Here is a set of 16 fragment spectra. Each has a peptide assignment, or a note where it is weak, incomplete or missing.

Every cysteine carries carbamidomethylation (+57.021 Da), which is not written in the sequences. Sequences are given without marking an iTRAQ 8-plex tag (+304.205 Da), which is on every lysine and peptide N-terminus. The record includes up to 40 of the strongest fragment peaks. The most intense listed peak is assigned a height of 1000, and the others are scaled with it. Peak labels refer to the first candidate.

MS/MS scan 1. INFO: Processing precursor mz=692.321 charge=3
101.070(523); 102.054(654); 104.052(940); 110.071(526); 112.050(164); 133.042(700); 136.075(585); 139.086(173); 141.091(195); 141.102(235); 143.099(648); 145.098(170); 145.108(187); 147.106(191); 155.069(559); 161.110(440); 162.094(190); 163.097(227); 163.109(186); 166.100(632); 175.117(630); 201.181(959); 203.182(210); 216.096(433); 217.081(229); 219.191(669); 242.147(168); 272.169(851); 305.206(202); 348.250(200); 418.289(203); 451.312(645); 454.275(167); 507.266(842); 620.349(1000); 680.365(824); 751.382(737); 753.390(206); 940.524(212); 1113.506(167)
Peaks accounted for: 102.054 -> imm. E; 104.052 -> imm. M; 133.042 -> imm. C(cam); 175.117 -> y1; 272.169 -> y2; 305.206 -> whole tag; 454.275 -> y4-H3PO4; 507.266 -> b2; 620.349 -> b3; 680.365 -> y6-H3PO4; 751.382 -> b4
Matches:
1. SDLMLESGCPELS(ph)PR, probability 99%
Neutral mass: 2073.941 Da

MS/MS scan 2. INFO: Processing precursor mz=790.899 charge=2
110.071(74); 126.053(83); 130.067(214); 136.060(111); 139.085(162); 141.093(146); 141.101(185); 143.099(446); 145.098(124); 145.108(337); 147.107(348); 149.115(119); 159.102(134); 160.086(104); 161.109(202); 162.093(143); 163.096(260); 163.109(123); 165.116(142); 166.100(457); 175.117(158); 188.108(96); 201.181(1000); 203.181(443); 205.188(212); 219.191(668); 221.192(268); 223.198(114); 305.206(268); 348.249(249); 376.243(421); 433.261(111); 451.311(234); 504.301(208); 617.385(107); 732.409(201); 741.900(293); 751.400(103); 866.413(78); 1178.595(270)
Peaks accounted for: 305.206 -> whole tag; 348.249 -> a1; 376.243 -> b1; 451.311 -> y1; 504.301 -> b2; 617.385 -> b3; 732.409 -> b4; 741.900 -> parent-H3PO4 2+; 751.400 -> y4-H3PO4; 866.413 -> y5-H3PO4
Matches:
1. AQLDCAS(ph)K, probability 99%
Neutral mass: 1579.783 Da

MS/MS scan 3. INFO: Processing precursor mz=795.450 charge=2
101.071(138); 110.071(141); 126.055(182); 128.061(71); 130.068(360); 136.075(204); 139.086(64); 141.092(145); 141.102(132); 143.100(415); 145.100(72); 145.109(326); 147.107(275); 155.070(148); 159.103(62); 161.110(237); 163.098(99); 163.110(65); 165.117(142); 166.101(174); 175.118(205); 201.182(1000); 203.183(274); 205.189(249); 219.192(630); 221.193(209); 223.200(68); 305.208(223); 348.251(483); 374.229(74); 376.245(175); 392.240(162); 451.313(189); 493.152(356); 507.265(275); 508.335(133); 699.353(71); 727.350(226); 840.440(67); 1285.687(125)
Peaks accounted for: 136.075 -> imm. Y; 305.208 -> whole tag; 392.240 -> b1; 451.313 -> y1; 507.265 -> b2; 508.335 -> y2; 699.353 -> a4; 727.350 -> b4; 840.440 -> b5
Matches:
1. SDGYILEGK, probability 90%
Neutral mass: 1588.885 Da

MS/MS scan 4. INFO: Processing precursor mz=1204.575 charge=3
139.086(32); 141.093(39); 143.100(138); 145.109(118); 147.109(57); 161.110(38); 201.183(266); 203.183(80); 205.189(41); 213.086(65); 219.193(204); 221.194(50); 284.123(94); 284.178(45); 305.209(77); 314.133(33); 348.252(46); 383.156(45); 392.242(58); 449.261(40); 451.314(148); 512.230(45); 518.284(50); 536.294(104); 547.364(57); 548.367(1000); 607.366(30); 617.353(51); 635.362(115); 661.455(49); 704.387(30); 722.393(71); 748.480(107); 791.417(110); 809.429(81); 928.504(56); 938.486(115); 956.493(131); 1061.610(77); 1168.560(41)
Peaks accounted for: 213.086 -> int PD; 284.123 -> int PDA; 305.209 -> whole tag; 314.133 -> int PTD; 392.242 -> b1; 449.261 -> b2; 451.314 -> y1; 512.230 -> int PDALD; 518.284 -> b3-H2O; 536.294 -> b3; 548.367 -> y2; 607.366 -> a4; 617.353 -> b4-H2O; 635.362 -> b4; 661.455 -> y3; 704.387 -> b5-H2O; 722.393 -> b5; 748.480 -> y4; 791.417 -> b6-H2O; 809.429 -> b6; 938.486 -> b7-H2O; 956.493 -> b7; 1061.610 -> y7; 1168.560 -> b9
Matches:
1. SGSVSSFPDALDENNTSSGLNS(ph)PTDSLPK, probability 60%
2. SGSVSSFPDALDENNTS(ph)SGLNSPTDSLPK, probability 10%
3. SGSVSSFPDALDENNTSS(ph)GLNSPTDSLPK, probability 10%
4. SGSVSSFPDALDENNT(ph)SSGLNSPTDSLPK, probability 5%
Neutral mass: 3610.703 Da

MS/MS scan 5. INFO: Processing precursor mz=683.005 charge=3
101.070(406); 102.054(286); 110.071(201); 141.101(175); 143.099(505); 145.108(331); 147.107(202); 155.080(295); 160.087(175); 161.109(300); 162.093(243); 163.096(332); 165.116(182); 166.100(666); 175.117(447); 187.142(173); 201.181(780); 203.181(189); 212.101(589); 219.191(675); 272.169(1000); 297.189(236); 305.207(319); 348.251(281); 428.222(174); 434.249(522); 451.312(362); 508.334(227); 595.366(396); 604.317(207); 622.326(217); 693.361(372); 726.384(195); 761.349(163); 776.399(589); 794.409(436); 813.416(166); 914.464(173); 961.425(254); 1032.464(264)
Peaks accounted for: 101.070 -> imm. Q; 102.054 -> imm. E; 175.117 -> y1; 272.169 -> y2; 305.207 -> whole tag; 428.222 -> y4-H3PO4; 434.249 -> b1; 604.317 -> b3-H2O; 622.326 -> b3; 693.361 -> b4; 726.384 -> y7-H3PO4; 776.399 -> b5-H2O; 794.409 -> b5; 813.416 -> y8-H3PO4; 914.464 -> y9-H3PO4
Matches:
1. ESTATIQTSGLQSS(ph)PR, probability 75%
2. ESTATIQTSGLQS(ph)SPR, probability 25%
Neutral mass: 2045.993 Da

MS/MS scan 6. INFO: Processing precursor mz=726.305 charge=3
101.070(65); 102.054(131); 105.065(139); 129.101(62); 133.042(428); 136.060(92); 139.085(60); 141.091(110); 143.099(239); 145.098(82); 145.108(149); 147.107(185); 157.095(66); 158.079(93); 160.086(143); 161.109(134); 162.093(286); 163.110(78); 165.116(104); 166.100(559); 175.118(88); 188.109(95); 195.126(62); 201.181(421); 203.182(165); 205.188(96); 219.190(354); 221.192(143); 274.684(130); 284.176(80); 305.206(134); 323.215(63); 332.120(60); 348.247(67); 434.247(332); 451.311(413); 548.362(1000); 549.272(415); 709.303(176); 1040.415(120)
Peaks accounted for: 102.054 -> imm. E; 133.042 -> imm. C(cam); 274.684 -> y2 2+; 305.206 -> whole tag; 434.247 -> b1; 451.311 -> y1; 548.362 -> y2; 549.272 -> b2; 709.303 -> b3; 1040.415 -> b6-H3PO4
Matches:
1. EDCFS(ph)DEDSCPK, probability 60%
2. EDCFSDEDS(ph)CPK, probability 40%
Neutral mass: 2175.893 Da

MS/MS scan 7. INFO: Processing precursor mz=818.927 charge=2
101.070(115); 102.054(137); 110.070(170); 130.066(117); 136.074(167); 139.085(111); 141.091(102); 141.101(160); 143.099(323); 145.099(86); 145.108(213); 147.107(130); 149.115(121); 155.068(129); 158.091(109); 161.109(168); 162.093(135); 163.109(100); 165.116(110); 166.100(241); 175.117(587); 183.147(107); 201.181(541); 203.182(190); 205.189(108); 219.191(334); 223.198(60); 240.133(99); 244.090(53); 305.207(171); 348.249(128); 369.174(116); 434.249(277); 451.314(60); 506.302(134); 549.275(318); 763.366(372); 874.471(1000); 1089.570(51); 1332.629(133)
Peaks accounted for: 102.054 -> imm. E; 158.091 -> y1-NH3; 175.117 -> y1; 240.133 -> int PAA; 305.207 -> whole tag; 369.174 -> int PAAE; 434.249 -> b1; 506.302 -> y4; 549.275 -> b2; 763.366 -> b4; 874.471 -> y8
Matches:
1. EDVDPAAEFLAR, probability 90%
Neutral mass: 1635.839 Da

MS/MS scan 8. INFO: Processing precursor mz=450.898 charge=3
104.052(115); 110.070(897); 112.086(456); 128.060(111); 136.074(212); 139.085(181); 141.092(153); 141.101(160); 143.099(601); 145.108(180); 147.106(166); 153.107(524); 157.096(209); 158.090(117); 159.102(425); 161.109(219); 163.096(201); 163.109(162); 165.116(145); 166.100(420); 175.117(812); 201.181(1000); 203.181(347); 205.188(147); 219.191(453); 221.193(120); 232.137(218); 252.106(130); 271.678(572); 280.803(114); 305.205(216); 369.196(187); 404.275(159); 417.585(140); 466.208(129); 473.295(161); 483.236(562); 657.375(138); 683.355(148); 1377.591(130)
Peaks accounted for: 110.070 -> imm. H; 112.086 -> imm. R-NH3; 158.090 -> y1-NH3; 175.117 -> y1; 232.137 -> y2; 369.196 -> y3; 404.275 -> b1; 466.208 -> y4-NH3; 473.295 -> b2-H3PO4; 483.236 -> y4; 657.375 -> b4-H3PO4; 683.355 -> y6
Matches:
1. VS(ph)PSINHGR, probability 98%
Neutral mass: 1349.672 Da

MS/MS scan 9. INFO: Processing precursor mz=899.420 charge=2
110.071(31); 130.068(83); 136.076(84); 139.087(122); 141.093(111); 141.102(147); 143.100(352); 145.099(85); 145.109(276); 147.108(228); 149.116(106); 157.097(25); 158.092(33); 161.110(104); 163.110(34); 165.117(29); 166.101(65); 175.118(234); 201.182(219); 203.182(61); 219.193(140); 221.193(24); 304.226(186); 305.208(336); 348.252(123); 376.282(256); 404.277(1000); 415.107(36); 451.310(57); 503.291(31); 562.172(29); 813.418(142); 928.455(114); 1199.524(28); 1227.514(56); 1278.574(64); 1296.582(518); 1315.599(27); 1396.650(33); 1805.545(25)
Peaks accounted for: 136.076 -> imm. Y; 158.092 -> y1-NH3; 175.118 -> y1; 376.282 -> a1; 404.277 -> b1; 503.291 -> y5; 813.418 -> y7; 928.455 -> y8; 1199.524 -> y11-H3PO4; 1296.582 -> y12-H3PO4
Matches:
1. VPS(ph)SDDFYGSALR, probability 50%
2. VPSS(ph)DDFYGSALR, probability 45%
Neutral mass: 1796.825 Da

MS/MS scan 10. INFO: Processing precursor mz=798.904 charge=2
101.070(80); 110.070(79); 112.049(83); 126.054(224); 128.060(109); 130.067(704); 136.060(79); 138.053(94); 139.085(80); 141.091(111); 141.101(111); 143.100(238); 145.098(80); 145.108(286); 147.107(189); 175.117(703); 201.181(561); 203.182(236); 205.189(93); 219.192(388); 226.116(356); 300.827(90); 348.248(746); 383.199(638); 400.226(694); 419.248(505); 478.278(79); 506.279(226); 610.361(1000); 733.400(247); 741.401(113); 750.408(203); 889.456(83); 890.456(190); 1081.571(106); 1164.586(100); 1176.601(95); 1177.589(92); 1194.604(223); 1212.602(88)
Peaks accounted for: 101.070 -> imm. Q; 175.117 -> y1; 383.199 -> y3-NH3; 400.226 -> y3; 419.248 -> b1; 478.278 -> a2; 506.279 -> b2; 610.361 -> y5; 733.400 -> b4; 889.456 -> b6-H3PO4
Matches:
1. NSLNSS(ph)PLPQR, probability 80%
2. NSLNS(ph)SPLPQR, probability 20%
Neutral mass: 1595.793 Da

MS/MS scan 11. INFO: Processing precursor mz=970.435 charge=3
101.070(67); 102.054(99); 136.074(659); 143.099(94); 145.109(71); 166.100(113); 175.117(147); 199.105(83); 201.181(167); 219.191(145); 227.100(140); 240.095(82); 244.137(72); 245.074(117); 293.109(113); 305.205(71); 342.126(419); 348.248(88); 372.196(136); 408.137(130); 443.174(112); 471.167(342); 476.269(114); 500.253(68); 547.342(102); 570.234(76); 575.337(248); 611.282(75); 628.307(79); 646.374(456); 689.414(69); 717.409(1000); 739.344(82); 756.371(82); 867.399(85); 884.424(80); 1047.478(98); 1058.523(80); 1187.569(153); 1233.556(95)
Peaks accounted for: 101.070 -> imm. Q; 102.054 -> imm. E; 136.074 -> imm. Y; 175.117 -> y1; 199.105 -> int PE-CO; 227.100 -> int PE; 244.137 -> y2-H3PO4; 245.074 -> int ED; 293.109 -> int YE; 342.126 -> int PED; 372.196 -> y3-H3PO4; 408.137 -> int YED; 471.167 -> int PEDE; 476.269 -> b3; 500.253 -> y4-H3PO4; 547.342 -> a4; 570.234 -> int PEDEV; 575.337 -> b4; 628.307 -> y5-H3PO4; 646.374 -> b5; 689.414 -> a6; 717.409 -> b6; 756.371 -> y6-H3PO4; 884.424 -> y7-H3PO4; 1047.478 -> y8-H3PO4; 1058.523 -> b9; 1187.569 -> b10; 1233.556 -> y10-H3PO4
Matches:
1. GGGVAAPEDEVYEDAYQQQQQS(ph)R, probability 99%
Neutral mass: 2908.283 Da

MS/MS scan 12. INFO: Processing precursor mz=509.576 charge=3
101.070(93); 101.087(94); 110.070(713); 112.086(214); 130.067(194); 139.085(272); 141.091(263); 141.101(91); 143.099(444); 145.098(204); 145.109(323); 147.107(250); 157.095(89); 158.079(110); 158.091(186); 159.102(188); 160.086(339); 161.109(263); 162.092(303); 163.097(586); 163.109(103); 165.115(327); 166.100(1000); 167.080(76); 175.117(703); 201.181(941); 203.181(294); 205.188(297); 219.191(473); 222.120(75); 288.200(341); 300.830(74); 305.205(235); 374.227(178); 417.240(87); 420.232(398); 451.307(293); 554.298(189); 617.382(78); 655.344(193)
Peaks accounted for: 110.070 -> imm. H; 112.086 -> imm. R-NH3; 158.091 -> y1-NH3; 175.117 -> y1; 288.200 -> y2; 417.240 -> y3; 420.232 -> b1; 554.298 -> y4; 655.344 -> y5
Matches:
1. DSTS(ph)PTHELR, probability 60%
2. DST(ph)SPTHELR, probability 20%
3. DS(ph)TSPTHELR, probability 20%
Neutral mass: 1525.706 Da

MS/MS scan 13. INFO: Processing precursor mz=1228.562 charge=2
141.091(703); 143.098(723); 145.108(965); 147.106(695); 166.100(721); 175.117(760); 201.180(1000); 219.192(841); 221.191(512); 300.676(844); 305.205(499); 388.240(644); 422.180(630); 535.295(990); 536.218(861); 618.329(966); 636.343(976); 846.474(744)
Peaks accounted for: 175.117 -> y1; 422.180 -> y3; 535.295 -> b2; 536.218 -> y4; 618.329 -> b3-H2O; 636.343 -> b3; 846.474 -> b5
Matches:
1. TETPIPPADDALS(ph)IDNSCR, probability 90%
Neutral mass: 2455.109 Da

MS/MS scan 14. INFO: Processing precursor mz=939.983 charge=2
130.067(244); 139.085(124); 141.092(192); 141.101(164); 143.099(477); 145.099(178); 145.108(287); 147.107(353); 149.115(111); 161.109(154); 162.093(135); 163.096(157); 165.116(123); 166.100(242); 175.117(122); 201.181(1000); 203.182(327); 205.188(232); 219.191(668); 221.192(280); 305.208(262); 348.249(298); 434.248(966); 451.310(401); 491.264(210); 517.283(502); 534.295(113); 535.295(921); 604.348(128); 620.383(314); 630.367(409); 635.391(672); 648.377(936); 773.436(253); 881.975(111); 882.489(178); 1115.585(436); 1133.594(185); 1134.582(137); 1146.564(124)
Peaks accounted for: 305.208 -> whole tag; 434.248 -> b1; 451.310 -> y1; 517.283 -> b2-H2O; 535.295 -> b2; 620.383 -> a3; 630.367 -> b3-H2O; 635.391 -> y3; 648.377 -> b3; 1133.594 -> y9-H3PO4; 1146.564 -> b9-H3PO4
Matches:
1. ETIPASSSS(ph)PSK, probability 45%
2. ETIPAS(ph)SSSPSK, probability 20%
3. ETIPASS(ph)SSPSK, probability 15%
4. ETIPASSS(ph)SPSK, probability 10%
Neutral mass: 1877.951 Da

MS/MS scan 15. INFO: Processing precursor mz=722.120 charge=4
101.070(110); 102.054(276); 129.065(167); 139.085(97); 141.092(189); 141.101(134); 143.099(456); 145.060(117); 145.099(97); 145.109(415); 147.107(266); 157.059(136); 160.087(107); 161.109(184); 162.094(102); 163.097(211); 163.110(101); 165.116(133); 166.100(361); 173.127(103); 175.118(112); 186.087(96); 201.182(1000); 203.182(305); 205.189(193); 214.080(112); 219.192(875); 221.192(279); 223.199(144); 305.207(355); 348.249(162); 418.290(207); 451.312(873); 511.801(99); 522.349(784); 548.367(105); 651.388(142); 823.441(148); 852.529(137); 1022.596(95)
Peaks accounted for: 102.054 -> imm. E; 186.087 -> int GAG; 451.312 -> y1; 511.801 -> b4-H3PO4 2+; 522.349 -> y2; 651.388 -> y3; 852.529 -> b2; 1022.596 -> b4-H3PO4
Matches:
1. KDTS(ph)PSASIEGAGSSGNEAK, probability 70%
2. KDT(ph)SPSASIEGAGSSGNEAK, probability 10%
3. something else, probability 20%
Neutral mass: 2884.451 Da

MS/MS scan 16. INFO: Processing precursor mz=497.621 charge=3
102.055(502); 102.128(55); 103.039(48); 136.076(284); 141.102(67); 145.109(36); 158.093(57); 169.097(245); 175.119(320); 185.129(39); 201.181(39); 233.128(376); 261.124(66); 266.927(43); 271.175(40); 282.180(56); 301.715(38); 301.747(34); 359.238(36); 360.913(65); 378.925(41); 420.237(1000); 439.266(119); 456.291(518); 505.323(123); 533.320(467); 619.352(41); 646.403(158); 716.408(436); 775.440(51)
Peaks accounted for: 102.055 -> imm. E; 136.076 -> imm. Y; 141.102 -> int PA-CO; 158.093 -> y1-NH3; 169.097 -> int PA; 175.119 -> y1; 185.129 -> int AL; 233.128 -> int PY-CO; 261.124 -> int PY; 271.175 -> y2-NH3; 282.180 -> int PAL; 359.238 -> y3; 420.237 -> b1; 439.266 -> y4-NH3; 456.291 -> y4; 505.323 -> a2; 533.320 -> b2; 619.352 -> y5; 646.403 -> b3; 716.408 -> y6; 775.440 -> b4
Matches:
1. DLLEPYPALR, probability 99%
Neutral mass: 1489.841 Da

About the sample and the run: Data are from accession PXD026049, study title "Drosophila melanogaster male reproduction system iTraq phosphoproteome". The sample material stems from Drosophila melanogaster. The sample: material: male reproductive system (testis, accessory gland, ejaculatory duct, ejaculatory bulb); extract: TiO2 phosphopeptide enrichment; mixed conditions: Wolbachia wMel-infected and uninfected males, 3 replicates each. Peptides were generated by digestion with trypsin. MS2 spectra: HCD, acquired on Q Exactive HF.